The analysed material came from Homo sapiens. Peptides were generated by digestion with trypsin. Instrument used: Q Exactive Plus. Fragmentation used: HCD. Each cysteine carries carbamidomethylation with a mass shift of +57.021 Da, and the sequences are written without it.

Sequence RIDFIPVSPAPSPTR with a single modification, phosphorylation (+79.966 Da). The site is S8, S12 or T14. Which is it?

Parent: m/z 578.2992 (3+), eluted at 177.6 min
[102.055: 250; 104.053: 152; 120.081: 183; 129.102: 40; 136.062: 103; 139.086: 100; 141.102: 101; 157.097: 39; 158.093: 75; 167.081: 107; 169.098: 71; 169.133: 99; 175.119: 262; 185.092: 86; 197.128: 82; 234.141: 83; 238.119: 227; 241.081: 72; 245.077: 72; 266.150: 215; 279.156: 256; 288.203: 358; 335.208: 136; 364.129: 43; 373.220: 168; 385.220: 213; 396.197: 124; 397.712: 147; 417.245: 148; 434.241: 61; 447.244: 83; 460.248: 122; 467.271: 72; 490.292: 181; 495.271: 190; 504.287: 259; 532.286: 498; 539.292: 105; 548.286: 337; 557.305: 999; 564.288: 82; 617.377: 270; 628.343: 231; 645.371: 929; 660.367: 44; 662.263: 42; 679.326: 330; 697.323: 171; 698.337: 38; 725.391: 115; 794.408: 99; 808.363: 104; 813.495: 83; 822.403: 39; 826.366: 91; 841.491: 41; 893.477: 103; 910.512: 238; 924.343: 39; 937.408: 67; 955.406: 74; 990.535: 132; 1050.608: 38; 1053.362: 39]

It is S8, and not S12, that fits y5^2+ at 279.156, y4 at 460.248 and y5 at 557.305. Localization to S8 is in line with y5^2+ at 279.156, y3 at 373.220 and y5 at 557.305; localization to T14 is not. The site of modification is S8; the peptide is RIDFIPVS(ph)PAPSPTR.

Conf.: 99%
Assigned peaks: 120.081 = immonium F; 141.102 = internal-PA-28; 157.097 = internal-PS-28; 158.093 = y1-17; 167.081 = internal-PS-18; 169.098 = internal-PA; 169.133 = internal-PV-28; 175.119 = y1; 185.092 = internal-PS; 197.128 = internal-PV; 266.150 = internal-PAP; 279.156 = y5^2+; 364.129 = internal-PVS(ph); 373.220 = y3; 385.220 = b3; 397.712 = y8-98^2+; 447.244 = y9-98^2+; 460.248 = y4; 504.287 = b9-98^2+; 532.286 = b4; 539.292 = y5-18; 557.305 = y5; 617.377 = a5; 628.343 = y6; 645.371 = b5; 725.391 = y7; 794.408 = y8-98; 813.495 = a7; 841.491 = b7; 893.477 = y9-98; 910.512 = b8-98; 990.535 = y10-98